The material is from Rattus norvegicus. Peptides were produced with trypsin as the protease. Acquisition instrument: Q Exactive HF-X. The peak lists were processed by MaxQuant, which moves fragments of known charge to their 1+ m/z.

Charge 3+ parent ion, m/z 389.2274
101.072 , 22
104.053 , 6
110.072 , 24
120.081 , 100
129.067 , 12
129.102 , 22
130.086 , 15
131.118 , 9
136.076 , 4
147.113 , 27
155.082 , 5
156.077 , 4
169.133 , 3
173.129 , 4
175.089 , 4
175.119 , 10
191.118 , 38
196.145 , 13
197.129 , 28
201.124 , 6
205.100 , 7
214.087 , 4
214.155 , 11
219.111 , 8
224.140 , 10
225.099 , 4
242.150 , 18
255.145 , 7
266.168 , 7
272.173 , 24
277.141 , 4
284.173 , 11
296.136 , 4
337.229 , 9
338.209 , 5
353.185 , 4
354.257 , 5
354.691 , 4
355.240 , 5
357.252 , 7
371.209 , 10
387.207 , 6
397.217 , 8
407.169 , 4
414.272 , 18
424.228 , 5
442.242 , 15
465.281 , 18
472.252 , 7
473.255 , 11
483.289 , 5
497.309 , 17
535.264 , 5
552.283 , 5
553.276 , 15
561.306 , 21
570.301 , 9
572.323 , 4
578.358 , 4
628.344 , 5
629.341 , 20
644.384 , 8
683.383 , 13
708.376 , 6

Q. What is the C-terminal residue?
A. Lysine [K].

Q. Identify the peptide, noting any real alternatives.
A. QILQLQASHK, 0.99

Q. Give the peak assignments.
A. 147.11 [y1], 110.07 [Imm-H], 129.10 [y1-H2O], 101.07 [a1], 465.28 [b4-H2O], 242.15 [b2], 442.24 [y4], 130.09 [y1-NH3], 553.28 [y5-NH3], 683.38 [y6], 284.17 [y2], 214.16 [a2], 224.14 [b2-H2O], 371.21 [y3], 337.23 [b3-H2O], 570.30 [y5], 397.22 [y7-H2O++], 355.24 [b3], 338.21 [b3-NH3], 552.28 [y5-H2O], 424.23 [y4-H2O], 483.29 [b4], 296.14 [int ASH], 578.36 [b5-H2O], 277.14 [y5-NH3++]

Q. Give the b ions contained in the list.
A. b2, b3 and b4.